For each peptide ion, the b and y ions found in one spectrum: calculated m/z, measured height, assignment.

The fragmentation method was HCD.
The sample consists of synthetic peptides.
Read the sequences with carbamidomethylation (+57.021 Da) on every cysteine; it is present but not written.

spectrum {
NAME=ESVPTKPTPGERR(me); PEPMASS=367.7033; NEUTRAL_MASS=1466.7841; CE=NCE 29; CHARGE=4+
#Mass	int	annotation
173.1215	40	y2(2+)
189.1346	80	y1
210.1224	10	y5(3+)
276.1559	10	y7(3+)
314.6799	310	y5(2+)
318.8542	10	y8(3+)
345.2357	50	y2
352.5367	40	y9(3+)
365.2037	70	y6(2+)
370.2029	60	b7(2+)
384.8876	580	y10(3+)
413.7301	1000	y7(2+)
417.9105	10	y11(3+)
477.7776	340	y8(2+)
528.3015	470	y9(2+)
576.8278	110	y10(2+)
628.3525	80	y5
729.4002	10	y6
826.4530	60	y7
}

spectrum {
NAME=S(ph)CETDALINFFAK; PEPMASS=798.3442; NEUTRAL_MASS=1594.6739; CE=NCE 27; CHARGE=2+
#Mass	int	annotation
147.1128	100	y1
218.1499	150	y2
328.0363	180	b2
365.2183	220	y3
457.0789	130	b3
512.2867	150	y4
626.3297	610	y5
714.8450	40	y12(2+)
739.4138	670	y6
852.4978	520	y7
923.5349	390	y8
1038.5619	550	y9
1139.6095	1000	y10
1268.6521	230	y11
}

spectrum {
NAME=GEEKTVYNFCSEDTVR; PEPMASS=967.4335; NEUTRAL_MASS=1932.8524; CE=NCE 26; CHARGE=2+
#Mass	int	annotation
375.2350	286	y3
444.2089	286	b4
545.2566	286	b5
644.3250	428	b6
807.3883	286	b7
809.8801	428	y13(2+)
866.3672	286	y7
874.4014	571	y14(2+)
1013.4357	428	y8
1127.4786	571	y9
1290.5419	1000	y10
1389.6104	428	y11
1490.6581	428	y12
}

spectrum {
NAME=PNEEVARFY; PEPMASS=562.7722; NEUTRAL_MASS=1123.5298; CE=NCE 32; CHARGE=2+
#Mass	int	annotation
182.0812	90	y1
212.1030	550	b2
329.1496	80	y2
341.1456	190	b3
398.7010	80	b7(2+)
470.1881	120	b4
485.2507	150	y3
556.2878	580	y4
569.2566	30	b5
655.3562	650	y5
784.3988	520	y6
796.3948	30	b7
913.4414	810	y7
1027.4844	1000	y8
}

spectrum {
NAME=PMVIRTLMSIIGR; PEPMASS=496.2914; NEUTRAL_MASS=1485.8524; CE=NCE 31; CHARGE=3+
#Mass	int	annotation
175.1190	40	y1
229.1005	110	b2
232.1404	20	y2
328.1689	20	b3
345.2245	80	y3
349.7045	20	b6(2+)
406.2466	40	b7(2+)
458.3085	30	y4
471.7668	10	b8(2+)
515.2828	20	b9(2+)
523.8106	30	y9(2+)
545.3406	110	y5
580.3526	200	y10(2+)
629.8868	1000	y11(2+)
676.3810	60	y6
695.4071	950	y12(2+)
698.4018	10	b6
811.4858	30	b7
890.5128	20	y8
942.5264	10	b8
1029.5583	20	b9
}

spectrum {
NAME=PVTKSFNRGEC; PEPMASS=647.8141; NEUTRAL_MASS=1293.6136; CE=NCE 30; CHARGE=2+
#Mass	int	annotation
179.0485	210	y1
197.1284	430	b2
298.1761	350	b3
426.2711	120	b4
499.2296	90	y8(2+)
513.3031	90	b5
549.7535	750	y9(2+)
558.7935	310	b10(2+)
599.2877	300	y10(2+)
635.2566	90	y5
782.3250	290	y6
869.3571	1000	y7
997.4520	360	y8
1098.4996	810	y9
1197.5681	80	y10
}

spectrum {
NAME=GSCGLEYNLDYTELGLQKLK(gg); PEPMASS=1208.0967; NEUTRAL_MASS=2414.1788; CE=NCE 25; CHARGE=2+
#Mass	int	annotation
261.1557	480	y1
362.1129	80	b4
374.2398	500	y2
475.1969	230	b5
502.3347	440	y3
604.2396	410	b6
630.3933	380	y4
743.4774	230	y5
767.3029	360	b7
800.4988	1000	y6
881.3458	160	b8
913.5829	470	y7
971.0018	260	y15(2+)
994.4299	370	b9
1042.6255	310	y8
1056.0546	250	y17(2+)
1078.0225	200	b19(2+)
1109.4568	360	b10
1136.0699	280	y18(2+)
1143.6732	520	y9
1179.5859	90	y19(2+)
1272.5201	110	b11
1306.7366	520	y10
1373.5677	110	b12
1421.7634	750	y11
1502.6104	130	b13
1534.8475	330	y12
1615.6945	190	b14
1648.8905	480	y13
1811.9537	320	y14
1940.9963	170	y15
}

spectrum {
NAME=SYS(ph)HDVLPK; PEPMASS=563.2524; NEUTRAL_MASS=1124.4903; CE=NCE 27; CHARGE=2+
#Mass	int	annotation
147.1128	90	y1
244.1656	1000	y2
251.1026	50	b2
354.7056	40	y6(2+)
357.2496	140	y3
418.1010	30	b3
438.2048	100	y7(2+)
456.3181	90	y4
519.7365	30	y8(2+)
571.3450	70	y5
670.1868	70	b5
708.4039	100	y6
769.2552	170	b6
875.4023	70	y7
882.3394	220	b7
}

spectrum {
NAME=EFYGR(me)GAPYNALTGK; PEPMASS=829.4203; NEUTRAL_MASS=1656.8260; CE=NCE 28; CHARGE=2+
#Mass	int	annotation
147.1128	220	y1
204.1343	810	y2
277.1183	70	b2
305.1819	1000	y3
418.2660	380	y4
489.3031	210	y5
585.2723	260	b10(2+)
603.3461	70	y6
620.7909	950	b11(2+)
727.8568	70	b13(2+)
764.8990	230	y14(2+)
795.3784	520	b7
863.4622	330	y8
991.5208	150	y10
1055.4945	170	b9
1169.5375	250	b10
1240.5746	550	b11
1353.6586	660	b12
1454.7063	340	b13
1511.7278	190	b14
}

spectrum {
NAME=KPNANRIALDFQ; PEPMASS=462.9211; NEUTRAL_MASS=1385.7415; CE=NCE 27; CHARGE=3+
#Mass	int	annotation
147.0764	160	y1
294.1448	30	y2
433.2538	80	b8(2+)
489.7958	90	b9(2+)
547.3093	1000	b10(2+)
620.8435	400	b11(2+)
1093.6113	20	b10
}

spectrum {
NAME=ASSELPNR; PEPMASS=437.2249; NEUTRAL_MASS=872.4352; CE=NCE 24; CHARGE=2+
#Mass	int	annotation
159.0764	210	b2
175.1190	30	y1
246.1084	10	b3
250.1530	50	y4(2+)
289.1619	20	y2
358.1903	70	y6(2+)
375.1510	70	b4
386.2146	1000	y3
401.7063	40	y7(2+)
488.2351	30	b5
499.2987	440	y4
628.3413	240	y5
715.3734	550	y6
802.4053	80	y7
}

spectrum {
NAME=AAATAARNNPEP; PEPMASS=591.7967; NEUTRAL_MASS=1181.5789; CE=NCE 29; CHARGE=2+
#Mass	int	annotation
143.0815	643	b2
214.1186	643	b3
315.1663	357	b4
386.2034	214	b5
456.2089	214	y4
457.2405	71	b6
613.3416	286	b7
726.3529	428	y6
727.3846	714	b8
797.3900	1000	y7
868.4272	786	y8
969.4749	714	y9
1040.5120	428	y10
}